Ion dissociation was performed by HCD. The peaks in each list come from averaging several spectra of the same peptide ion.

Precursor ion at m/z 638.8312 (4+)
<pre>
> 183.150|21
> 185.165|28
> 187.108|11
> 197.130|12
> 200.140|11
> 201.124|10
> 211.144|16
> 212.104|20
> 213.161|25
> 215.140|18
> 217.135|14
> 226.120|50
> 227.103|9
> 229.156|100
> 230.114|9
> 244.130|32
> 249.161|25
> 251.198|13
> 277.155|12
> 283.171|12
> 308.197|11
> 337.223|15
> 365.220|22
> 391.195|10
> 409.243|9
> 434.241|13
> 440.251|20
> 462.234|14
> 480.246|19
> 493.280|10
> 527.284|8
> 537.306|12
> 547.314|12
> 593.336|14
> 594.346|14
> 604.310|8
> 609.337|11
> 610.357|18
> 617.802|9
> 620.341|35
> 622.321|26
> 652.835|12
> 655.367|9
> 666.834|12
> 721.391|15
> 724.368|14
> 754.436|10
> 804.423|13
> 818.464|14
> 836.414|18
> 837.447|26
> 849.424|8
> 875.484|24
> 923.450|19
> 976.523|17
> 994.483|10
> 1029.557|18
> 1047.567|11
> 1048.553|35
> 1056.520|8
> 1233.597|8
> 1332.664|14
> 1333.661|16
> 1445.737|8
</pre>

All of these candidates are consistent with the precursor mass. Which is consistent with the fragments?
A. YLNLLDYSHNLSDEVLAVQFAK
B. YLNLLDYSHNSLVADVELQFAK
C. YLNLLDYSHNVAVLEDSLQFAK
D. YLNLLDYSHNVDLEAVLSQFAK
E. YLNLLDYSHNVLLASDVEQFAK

Choose E, YLNLLDYSHNVLLASDVEQFAK.

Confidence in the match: secure
Fragment ions: [(622.321, "y5"), (249.161, "a2"), (365.220, "y3"), (923.450, "y8"), (836.414, "y7"), (1333.661, "b11 isotope"), (721.391, "y6"), (1332.664, "b11"), (462.234, "y8++"), (666.834, "b11++"), (277.155, "b2"), (200.140, "y2-H2O"), (994.483, "y9"), (493.280, "y4"), (391.195, "b3"), (201.124, "y2-NH3"), (1445.737, "b12"), (604.310, "y5-H2O"), (1233.597, "b10")]